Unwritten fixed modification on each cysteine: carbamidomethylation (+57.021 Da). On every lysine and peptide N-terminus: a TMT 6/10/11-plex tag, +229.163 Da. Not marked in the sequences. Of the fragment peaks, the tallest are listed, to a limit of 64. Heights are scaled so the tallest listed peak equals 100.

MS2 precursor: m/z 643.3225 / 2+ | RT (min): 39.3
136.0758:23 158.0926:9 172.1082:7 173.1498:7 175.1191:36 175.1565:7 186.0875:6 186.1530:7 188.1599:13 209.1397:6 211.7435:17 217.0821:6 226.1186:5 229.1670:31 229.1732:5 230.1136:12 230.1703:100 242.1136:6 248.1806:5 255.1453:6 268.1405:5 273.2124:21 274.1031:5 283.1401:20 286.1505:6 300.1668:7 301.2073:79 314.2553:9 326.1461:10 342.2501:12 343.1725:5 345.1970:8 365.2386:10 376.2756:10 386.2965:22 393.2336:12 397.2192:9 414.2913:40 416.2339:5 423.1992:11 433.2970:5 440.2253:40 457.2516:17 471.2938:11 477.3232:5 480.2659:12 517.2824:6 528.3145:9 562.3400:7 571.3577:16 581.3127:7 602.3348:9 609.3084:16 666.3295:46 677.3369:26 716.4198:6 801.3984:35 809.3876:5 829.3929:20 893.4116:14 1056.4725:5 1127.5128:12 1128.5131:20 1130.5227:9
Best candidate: YSEGYPGQR 0.99
Modified residues: only the fixed ones
Measured neutral mass: 1284.630 Da
Identified fragments:
136.0758: imm Y
158.0926: y1-NH3
175.1191: y1
230.1703: whole tag
274.1031: SEG internal
283.1401: PGQ internal
286.1505: y2-NH3
343.1725: y3-NH3
365.2386: a1
393.2336: b1
440.2253: y4-NH3
457.2516: y4
480.2659: b2
581.3127: a3
609.3084: b3
666.3295: b4
677.3369: y6
801.3984: a5
829.3929: b5
893.4116: y8

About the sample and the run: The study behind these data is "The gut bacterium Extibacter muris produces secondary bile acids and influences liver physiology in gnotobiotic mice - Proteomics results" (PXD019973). The sample was prepared from Mus musculus. Recorded for this sample: material: liver. Proteins were proteolysed with trypsin. What were the spectra measured on? Q Exactive HF.